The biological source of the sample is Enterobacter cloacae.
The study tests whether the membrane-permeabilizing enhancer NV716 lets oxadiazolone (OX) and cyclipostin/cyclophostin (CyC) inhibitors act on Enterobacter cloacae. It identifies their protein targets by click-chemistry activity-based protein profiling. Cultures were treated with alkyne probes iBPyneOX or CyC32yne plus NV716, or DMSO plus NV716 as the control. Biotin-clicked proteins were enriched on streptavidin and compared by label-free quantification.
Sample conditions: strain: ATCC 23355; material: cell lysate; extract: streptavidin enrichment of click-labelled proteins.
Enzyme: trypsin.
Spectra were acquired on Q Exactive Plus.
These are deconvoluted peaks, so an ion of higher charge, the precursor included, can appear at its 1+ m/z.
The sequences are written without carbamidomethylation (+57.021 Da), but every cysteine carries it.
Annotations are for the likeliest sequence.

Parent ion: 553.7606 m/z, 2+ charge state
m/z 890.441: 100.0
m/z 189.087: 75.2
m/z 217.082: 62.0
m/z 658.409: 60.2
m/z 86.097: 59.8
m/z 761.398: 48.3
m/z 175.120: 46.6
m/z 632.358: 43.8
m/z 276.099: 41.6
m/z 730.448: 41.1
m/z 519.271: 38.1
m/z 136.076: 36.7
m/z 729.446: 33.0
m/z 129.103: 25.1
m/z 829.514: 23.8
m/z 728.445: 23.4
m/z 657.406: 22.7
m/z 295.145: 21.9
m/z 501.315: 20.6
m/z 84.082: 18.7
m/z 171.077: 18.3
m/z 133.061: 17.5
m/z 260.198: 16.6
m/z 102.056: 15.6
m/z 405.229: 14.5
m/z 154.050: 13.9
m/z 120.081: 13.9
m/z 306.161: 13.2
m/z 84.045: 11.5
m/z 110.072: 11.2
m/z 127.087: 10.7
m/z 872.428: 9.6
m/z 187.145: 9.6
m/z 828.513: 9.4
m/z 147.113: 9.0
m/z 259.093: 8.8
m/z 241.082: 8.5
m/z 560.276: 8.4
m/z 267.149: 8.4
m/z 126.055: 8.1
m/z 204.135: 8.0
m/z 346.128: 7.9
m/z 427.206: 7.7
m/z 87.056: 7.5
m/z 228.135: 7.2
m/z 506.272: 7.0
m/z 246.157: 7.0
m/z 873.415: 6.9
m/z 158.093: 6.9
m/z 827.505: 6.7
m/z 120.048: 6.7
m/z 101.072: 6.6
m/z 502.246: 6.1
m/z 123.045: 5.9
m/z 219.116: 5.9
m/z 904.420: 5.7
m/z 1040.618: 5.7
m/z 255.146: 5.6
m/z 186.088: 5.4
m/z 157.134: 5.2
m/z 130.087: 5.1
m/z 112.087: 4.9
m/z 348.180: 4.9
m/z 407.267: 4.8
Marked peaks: immonium E-18 at 84.045 | immonium L/I at 86.097 | immonium N at 87.056 | immonium E at 102.056 | immonium R-17 at 112.087 | y(1)-17 at 158.093 | y(1) at 175.120 | a(2) at 189.087 | b(2) at 217.082 | int(LN) at 228.135 | int(EE-18) at 241.082 | int(EE) at 259.093 | y(2) at 306.161 | b(3) at 346.128 | y(3) at 405.229 | y(4)-17 at 502.246 | y(4) at 519.271 | y(5) at 632.358 | y(6) at 761.398 | y(7)-18 at 872.428 | y(7)-17 at 873.415 | y(7) at 890.441
Putative IDs:
#1 SEEELNVMR (secure)
Calculated mass: 1105.5074 Da
Explained intensity: 49%
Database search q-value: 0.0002
Observed mass: 1105.507 Da